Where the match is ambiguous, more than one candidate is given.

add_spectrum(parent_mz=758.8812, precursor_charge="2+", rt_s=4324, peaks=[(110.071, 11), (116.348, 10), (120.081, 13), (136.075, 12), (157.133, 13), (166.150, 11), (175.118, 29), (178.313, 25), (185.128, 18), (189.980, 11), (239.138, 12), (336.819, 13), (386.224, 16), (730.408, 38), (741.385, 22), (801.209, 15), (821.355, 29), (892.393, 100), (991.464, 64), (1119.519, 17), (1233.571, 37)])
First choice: ALVNQVAAEC(nem)FAR (0.99)
Precursor mass error: -1.7 ppm
Share of listed intensity explained: 62%
Backbone bonds with an ion: 7 of 12
Stretches of unproven order: A1-L2, A8-A12
Peak annotations: y1 at 175.12 | y6 at 821.36 | y7 at 892.39 | y8 at 991.46 | y9 at 1119.52 | y10 at 1233.57 | b2 at 185.13 | a2 at 157.13 | imm F at 120.08

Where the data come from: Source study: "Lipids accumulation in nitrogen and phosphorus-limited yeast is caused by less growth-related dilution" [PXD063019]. The study's record names Yarrowia lipolytica and Rhodotorula toruloides. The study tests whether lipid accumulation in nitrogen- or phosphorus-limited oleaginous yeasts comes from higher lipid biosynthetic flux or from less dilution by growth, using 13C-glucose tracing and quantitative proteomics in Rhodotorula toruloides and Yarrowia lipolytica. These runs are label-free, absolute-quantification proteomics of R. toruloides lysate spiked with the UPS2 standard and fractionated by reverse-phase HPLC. Conditions of this sample: strain: IFO0880; material: cells; method: label-free data-dependent acquisition, Orbitrap Fusion Lumos. The proteins were cleaved with trypsin. Frag. method: HCD.